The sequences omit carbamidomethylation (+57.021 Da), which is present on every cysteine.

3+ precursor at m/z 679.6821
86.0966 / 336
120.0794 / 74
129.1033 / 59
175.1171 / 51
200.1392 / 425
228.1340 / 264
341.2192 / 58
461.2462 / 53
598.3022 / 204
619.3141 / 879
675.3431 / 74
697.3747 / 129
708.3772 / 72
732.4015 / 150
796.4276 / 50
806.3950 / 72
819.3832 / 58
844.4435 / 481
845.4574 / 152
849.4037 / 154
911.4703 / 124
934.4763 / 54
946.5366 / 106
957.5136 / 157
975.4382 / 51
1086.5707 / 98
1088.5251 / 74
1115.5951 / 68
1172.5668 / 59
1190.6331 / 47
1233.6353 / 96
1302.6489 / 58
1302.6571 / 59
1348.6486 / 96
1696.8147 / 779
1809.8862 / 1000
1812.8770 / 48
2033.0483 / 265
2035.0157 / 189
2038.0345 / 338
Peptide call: NILGSGFDFELFVHTGAGR
Certainty: very likely
Modifications: none
Explained intensity: 57%
Backbone bonds with an ion: 11 of 18
Neutral mass: 2036.024 Da
Order not shown by the fragments: N1-I2, G4-F7, T15-G18
Fragment assignments: immonium L/I 86.0966, immonium F 120.0794, y1 175.1171, a2 200.1392, b2 228.1340, b3 341.2192, y5 461.2462, y6 598.3022, y7 697.3747, y8 844.4435, y9 957.5136, y10 1086.5707, y11 1233.6353, y12 1348.6486, y16 1696.8147, y17 1809.8862

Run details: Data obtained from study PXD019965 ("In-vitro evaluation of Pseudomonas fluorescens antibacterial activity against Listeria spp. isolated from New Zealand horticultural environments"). The specimen is from Pseudomonas fluorescens. Conditions of this sample: material: cells; medium: BHI broth; time: 24 h growth; extract: whole-cell lysate, tryptic digest. Proteins were subjected to digestion with trypsin. Data were collected on TripleTOF 6600.